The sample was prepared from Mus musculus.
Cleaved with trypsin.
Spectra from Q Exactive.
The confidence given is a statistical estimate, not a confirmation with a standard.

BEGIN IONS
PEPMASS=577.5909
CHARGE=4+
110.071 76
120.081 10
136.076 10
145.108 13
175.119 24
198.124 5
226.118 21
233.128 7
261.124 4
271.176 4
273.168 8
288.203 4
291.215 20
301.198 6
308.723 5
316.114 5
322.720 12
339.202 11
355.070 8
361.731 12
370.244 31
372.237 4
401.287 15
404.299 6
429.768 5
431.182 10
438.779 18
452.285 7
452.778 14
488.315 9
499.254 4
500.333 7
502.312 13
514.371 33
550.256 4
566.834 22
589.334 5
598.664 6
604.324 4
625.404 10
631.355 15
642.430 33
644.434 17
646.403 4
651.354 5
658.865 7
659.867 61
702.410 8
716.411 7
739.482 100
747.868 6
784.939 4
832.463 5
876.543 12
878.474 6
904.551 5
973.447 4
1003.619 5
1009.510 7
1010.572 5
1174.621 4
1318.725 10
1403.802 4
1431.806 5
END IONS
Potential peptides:
1. (+144.10)-QVK(+144.10)PYVEEGLHPQIIIR [very high]
PTMs: an iTRAQ 4-plex tag on the N-terminus and an iTRAQ 4-plex tag on K3
Molecular formula: C101[13C]6H175N27[15N]2O27
Monoisotopic mass: 2306.3354 Da
Intensity explained: 83%
Cleavages seen: 15 of 16
Organism: Mus musculus
Neutral mass: 2306.334 Da
Residues the ladder does not order: P4-Y5
Fragment matches:
110.07 → immonium H
136.08 → immonium Y
145.11 → tag ion
175.12 → y1
198.12 → PQ-CO internal
226.12 → PQ internal
233.13 → PY-CO internal
261.12 → PY internal
271.18 → y2-NH3
273.17 → b1
288.20 → y2
316.11 → EEG internal
322.72 → b3++
339.20 → PQI internal
361.73 → y6-NH3++
370.24 → y6++
372.24 → b2
401.29 → y3
438.78 → y7++
452.29 → PQII internal
452.78 → b5++
502.31 → b6++
514.37 → y4
566.83 → b7++
598.66 → b13+++
625.40 → y5-NH3
631.36 → b8++
642.43 → y5
644.43 → b3
651.35 → b9-NH3++
659.87 → b9++
702.41 → y12++
716.41 → b10++
739.48 → y6
784.94 → b11++
832.46 → y14++
876.54 → y7
904.55 → b5
1003.62 → b6
1010.57 → b15++
1318.73 → b9
1403.80 → y12
1431.81 → b10